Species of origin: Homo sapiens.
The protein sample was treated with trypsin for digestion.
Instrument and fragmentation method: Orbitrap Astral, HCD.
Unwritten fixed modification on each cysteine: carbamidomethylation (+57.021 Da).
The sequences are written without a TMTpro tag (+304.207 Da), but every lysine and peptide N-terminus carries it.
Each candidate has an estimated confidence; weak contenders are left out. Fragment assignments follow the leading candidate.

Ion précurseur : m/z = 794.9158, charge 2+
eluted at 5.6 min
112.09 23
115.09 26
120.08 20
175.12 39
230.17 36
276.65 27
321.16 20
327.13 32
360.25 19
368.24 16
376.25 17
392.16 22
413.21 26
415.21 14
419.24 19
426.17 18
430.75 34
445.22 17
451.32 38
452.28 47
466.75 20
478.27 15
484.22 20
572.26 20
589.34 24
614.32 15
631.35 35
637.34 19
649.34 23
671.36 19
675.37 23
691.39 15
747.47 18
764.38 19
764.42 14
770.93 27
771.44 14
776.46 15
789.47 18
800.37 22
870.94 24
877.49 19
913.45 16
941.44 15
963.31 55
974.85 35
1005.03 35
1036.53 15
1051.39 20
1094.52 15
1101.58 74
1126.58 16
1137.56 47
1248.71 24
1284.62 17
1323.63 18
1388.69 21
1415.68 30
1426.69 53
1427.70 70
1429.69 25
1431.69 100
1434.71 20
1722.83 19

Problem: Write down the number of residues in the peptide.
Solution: Number of residues: 10.

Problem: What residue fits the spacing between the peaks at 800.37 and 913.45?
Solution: The two peaks differ by 113.08; this matches leucine or isoleucine (L/I), residue mass 113.08.

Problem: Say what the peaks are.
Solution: 175.12 [y1 +R], 800.37 [y6], 913.45 [y7 +L], 1137.56 [y9 +HS], 452.28 [b1 +F], 589.34 [b2 +H], 789.47 [b4 +SL], 430.75 [b5^2 +A], 321.16 [y2-NH3], 484.22 [y3-NH3], 771.44 [b4-H2O], 112.09 [imm. R-NH3], 120.08 [imm. F]

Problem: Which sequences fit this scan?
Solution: FHSLAPMYYR (near certain)

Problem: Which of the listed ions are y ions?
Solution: y1, y6, y7 and y9.

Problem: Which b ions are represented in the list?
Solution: b1, b2, b4 and b5.

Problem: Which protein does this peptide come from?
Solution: Ras-related protein Rab-31 (RAB31, Q13636), residues 68 to 77.

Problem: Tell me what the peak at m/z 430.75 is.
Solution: m/z 430.75 is due to b5^2, that is, the first 5 residues (FHSLA), charge 2+.